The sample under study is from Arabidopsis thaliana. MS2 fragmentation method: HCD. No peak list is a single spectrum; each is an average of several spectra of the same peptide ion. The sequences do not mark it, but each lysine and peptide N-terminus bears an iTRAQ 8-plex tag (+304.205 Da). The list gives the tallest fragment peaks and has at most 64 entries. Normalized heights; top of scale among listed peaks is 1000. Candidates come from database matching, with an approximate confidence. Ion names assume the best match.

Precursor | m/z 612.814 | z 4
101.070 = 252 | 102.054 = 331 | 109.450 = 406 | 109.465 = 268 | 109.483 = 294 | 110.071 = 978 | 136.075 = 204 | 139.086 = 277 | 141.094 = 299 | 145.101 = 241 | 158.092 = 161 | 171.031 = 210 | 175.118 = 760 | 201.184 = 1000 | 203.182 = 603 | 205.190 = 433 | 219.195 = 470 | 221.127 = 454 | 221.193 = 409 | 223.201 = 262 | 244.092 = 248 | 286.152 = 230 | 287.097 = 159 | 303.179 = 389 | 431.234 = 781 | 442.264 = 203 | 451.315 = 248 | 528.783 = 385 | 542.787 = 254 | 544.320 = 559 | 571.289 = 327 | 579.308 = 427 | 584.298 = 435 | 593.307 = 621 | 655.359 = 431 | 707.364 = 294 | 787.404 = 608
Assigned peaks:
101.07 → immonium Q
102.05 → immonium E
110.07 → immonium H
158.09 → y1-NH3+
175.12 → y1+
244.09 → internal DQ
286.15 → y2-NH3+
303.18 → y2+
431.23 → y3+
542.79 → b8++
544.32 → y4+
584.30 → b9-H2O++
593.31 → b9++
655.36 → y5-NH3+
707.36 → b11++
787.40 → y6+
Top hit: HSGRPGGMTVETFDQLQQR
Conf.: 0.99
Molecular formula: C96[13C]7H166N33[15N]O33S
Monoisotopic mass: 2447.2282 Da
Bond coverage: 8 of 18
Protein: Large ribosomal subunit protein uL13c (RPL13, Q9SYL9)
Position in protein: 167-185
Species: Arabidopsis thaliana
Order taken from the database: H1-M8, V10-E11, T12-F13, D14-Q15